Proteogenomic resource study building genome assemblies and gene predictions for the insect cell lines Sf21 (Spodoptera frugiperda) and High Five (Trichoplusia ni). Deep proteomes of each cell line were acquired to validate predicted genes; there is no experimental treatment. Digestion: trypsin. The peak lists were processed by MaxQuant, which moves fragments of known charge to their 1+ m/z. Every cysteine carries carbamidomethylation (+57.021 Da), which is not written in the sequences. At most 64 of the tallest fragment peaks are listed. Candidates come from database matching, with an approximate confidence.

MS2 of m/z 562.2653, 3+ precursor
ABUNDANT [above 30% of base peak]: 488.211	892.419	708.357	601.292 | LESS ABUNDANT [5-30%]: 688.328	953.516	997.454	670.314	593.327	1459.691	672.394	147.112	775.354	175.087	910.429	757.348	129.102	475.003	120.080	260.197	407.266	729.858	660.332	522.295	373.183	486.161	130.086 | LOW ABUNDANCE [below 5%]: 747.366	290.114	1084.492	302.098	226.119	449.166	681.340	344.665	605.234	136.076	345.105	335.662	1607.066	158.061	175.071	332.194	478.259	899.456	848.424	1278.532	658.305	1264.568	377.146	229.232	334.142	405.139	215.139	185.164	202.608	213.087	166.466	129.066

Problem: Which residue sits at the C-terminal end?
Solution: Lysine (K).

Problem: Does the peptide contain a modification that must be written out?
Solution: Yes. Modification entry: oxidation on W8.

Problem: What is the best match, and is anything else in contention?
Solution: RTDDISSW[Oxidation]DADFLK
Confidence: very likely

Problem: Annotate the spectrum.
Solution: 120.08 [Imm-F] | 129.10 [y1-H2O+] | 130.09 [y1-NH3+] | 147.11 [y1+] | 175.07 [int SS] | 260.20 [y2+] | 290.11 [int SW[Oxidation]] | 302.10 [int DAD] | 334.14 [int ADF] | 335.66 [b6-H2O++] | 344.67 [b6++] | 373.18 [b3+] | 377.15 [int SSW[Oxidation]] | 405.14 [int SW[Oxidation]D] | 407.27 [y3+] | 449.17 [int DADF] | 488.21 [b4+] | 522.30 [y4+] | 593.33 [y5+] | 601.29 [b5+] | 660.33 [a6+] | 670.31 [b6-H2O+] | 688.33 [b6+] | 708.36 [y6+] | 747.37 [a7+] | 757.35 [b7-H2O+] | 775.35 [b7+] | 892.42 [y7-H2O+] | 910.43 [y7+] | 997.45 [y8+] | 1084.49 [y9+] | 1278.53 [b11+]